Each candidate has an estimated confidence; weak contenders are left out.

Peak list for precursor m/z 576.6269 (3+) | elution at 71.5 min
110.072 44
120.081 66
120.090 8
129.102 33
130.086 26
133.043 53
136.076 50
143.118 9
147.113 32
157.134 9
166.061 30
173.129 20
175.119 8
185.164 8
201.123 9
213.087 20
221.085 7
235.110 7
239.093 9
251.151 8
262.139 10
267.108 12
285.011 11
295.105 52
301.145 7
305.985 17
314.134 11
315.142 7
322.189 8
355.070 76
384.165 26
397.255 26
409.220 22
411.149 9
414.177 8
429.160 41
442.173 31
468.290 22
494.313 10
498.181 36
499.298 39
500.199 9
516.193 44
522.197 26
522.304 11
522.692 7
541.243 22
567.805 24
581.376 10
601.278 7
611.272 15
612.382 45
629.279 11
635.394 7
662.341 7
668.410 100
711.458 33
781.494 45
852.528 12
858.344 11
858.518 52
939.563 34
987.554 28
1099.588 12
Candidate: PDTDSIC(+57.02)SAISLAHLK
Confidence: 0.99
Chemical formula: C73H122N20O26S
Protein match: inorganic diphosphatase (ppaC, Q18D73)
Residues: 11-26
Protein's organism: Clostridioides difficile
Peptide ends: one end was not made by the enzyme
Order taken from the database: P1-D2, H14-L15
Assignments:
* 110.072 = Imm-H
* 129.102 = y1-H2O+
* 130.086 = y1-NH3+
* 133.043 = Imm-C(cam)
* 147.113 = y1+
* 213.087 = b2+
* 314.134 = b3+
* 322.189 = internal-LAH
* 397.255 = y3+
* 409.220 = internal-SLAH
* 411.149 = b4-H2O+
* 429.160 = b4+
* 468.290 = y4+
* 498.181 = b5-H2O+
* 516.193 = b5+
* 581.376 = y5+
* 601.278 = a6+
* 611.272 = b6-H2O+
* 629.279 = b6+
* 668.410 = y6+
* 781.494 = y7+
* 852.528 = y8+
* 939.563 = y9+
* 1099.588 = y10+

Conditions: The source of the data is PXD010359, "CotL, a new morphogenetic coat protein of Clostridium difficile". The sample under study is from Clostridioides difficile 630. Experimental condition: strain: 630; material: spores; extract: total spore proteins, urea 8 M. The digest was prepared with trypsin. Data were collected with HCD fragmentation on Q Exactive HF.